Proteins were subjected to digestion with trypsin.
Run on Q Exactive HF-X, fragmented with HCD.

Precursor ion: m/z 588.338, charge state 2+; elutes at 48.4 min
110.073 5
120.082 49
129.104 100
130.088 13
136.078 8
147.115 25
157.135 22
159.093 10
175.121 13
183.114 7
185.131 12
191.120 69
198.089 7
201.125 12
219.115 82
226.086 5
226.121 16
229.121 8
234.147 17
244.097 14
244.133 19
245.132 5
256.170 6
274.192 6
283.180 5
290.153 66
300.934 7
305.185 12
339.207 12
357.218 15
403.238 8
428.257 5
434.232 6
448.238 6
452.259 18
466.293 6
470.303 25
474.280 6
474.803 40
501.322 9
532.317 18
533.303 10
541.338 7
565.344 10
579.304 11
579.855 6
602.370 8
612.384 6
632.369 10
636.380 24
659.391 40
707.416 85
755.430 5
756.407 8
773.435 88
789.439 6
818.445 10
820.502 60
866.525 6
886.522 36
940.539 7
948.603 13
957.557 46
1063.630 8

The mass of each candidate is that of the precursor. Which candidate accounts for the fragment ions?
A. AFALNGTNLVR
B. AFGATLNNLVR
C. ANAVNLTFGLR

Option A. Matched ions (b and y): 11 for A, 5 for B and 1 for C.

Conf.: confident, 99%
Matched peaks: 773.435 is y(7), 219.115 is b(2), 191.120 is a(2), 290.153 is b(3), 120.082 is imm. F, 957.557 is y(9), 659.391 is y(6), 886.522 is y(8), 157.135 is AL-CO internal, 175.121 is y(1), 185.131 is AL internal, 501.322 is y(4), 403.238 is b(4), 756.407 is y(7)-NH3, 602.370 is y(5), 940.539 is y(9)-NH3, 274.192 is y(2), 428.257 is TNLV internal, 755.430 is y(7)-H2O
Another precursor seems to contribute: LDKLAAIFASK/2 at m/z 588.86, with 147.115 is y(1), 229.121 is b(2), 234.147 is y(2), 305.185 is y(3), 357.218 is b(3), 452.259 is y(4), 470.303 is b(4), 541.338 is b(5), 565.344 is y(5), 636.380 is y(6), 707.416 is y(7), 820.502 is y(8), 948.603 is y(9), 1063.630 is y(10)